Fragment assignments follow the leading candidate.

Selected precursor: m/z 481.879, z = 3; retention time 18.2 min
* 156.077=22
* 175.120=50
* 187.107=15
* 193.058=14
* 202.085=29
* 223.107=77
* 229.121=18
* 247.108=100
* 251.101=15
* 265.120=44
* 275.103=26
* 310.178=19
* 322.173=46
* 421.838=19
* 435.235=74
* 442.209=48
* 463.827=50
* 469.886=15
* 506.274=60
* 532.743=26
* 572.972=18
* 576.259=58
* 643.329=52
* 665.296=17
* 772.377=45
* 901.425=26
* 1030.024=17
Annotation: 223.107: internal YS-CO; 435.235: y3+; 506.274: y4+; 576.259: y9++; 643.329: y5+; 175.120: y1+; 442.209: y7-H2O++; 322.173: y5++; 772.377: y6+; 265.120: a2+; 532.743: y8++; 275.103: b2-H2O+; 901.425: y7+; 251.101: internal YS
Rank 1: EYSYEEHAPYR, probability 0.99
Matched intensity: 65% | Backbone bonds with an ion: 8 of 10 | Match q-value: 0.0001

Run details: Experimental condition: organism: Plasmodium falciparum; strain: NF54; extract: streptavidin pull-down of biotinylated proteins; method: nanoLC-MS/MS Orbitrap Exploris 480 DDA positive mode. Enzymatic digestion was performed using trypsin. MS2 fragmentation method: HCD.